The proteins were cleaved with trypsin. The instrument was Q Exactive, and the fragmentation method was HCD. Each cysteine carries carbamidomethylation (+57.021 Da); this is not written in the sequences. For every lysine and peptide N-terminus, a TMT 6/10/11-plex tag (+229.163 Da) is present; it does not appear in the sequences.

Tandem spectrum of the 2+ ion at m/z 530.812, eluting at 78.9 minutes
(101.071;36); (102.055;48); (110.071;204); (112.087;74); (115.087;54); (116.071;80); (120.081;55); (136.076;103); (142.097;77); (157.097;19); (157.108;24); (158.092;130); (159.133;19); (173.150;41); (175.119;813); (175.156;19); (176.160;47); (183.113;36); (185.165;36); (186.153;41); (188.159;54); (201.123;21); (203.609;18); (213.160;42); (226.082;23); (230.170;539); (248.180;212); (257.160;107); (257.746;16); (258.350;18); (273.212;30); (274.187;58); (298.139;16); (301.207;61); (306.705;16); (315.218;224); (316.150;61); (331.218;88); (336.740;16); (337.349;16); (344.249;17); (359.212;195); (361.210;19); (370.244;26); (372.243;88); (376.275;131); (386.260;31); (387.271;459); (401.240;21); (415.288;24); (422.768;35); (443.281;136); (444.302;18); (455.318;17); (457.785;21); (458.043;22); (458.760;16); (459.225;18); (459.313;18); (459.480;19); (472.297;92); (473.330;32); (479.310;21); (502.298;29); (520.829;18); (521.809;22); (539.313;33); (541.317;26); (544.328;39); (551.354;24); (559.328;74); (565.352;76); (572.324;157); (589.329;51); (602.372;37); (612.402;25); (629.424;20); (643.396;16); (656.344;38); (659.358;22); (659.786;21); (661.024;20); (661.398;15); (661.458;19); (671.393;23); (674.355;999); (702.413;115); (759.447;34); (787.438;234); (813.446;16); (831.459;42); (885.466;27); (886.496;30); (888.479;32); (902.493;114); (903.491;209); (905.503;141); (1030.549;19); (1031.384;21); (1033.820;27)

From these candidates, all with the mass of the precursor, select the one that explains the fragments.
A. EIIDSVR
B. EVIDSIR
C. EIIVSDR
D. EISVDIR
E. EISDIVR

Answer E: EISDIVR. Matching b and y ions: 8 for A, 4 for B, 6 for C, 8 for D and 11 for E.

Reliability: 99%
Peak labels: 102.055 = E immonium, 112.087 = R-NH3 immonium, 157.108 = y1-H2O, 158.092 = y1-NH3, 175.119 = y1, 183.113 = internal IS-H2O, 185.165 = internal IV-CO, 201.123 = internal IS, 213.160 = internal IV, 230.170 = tag ion, 257.160 = y2-NH3, 274.187 = y2, 298.139 = internal ISD-H2O, 316.150 = internal ISD, 331.218 = a1, 359.212 = b1, 370.244 = y3-NH3, 387.271 = y3, 444.302 = a2, 472.297 = b2, 502.298 = y4, 521.809 = precursor-H2O^2+, 541.317 = b3-H2O, 559.328 = b3, 589.329 = y5, 656.344 = b4-H2O, 674.355 = b4, 702.413 = y6, 759.447 = a5, 787.438 = b5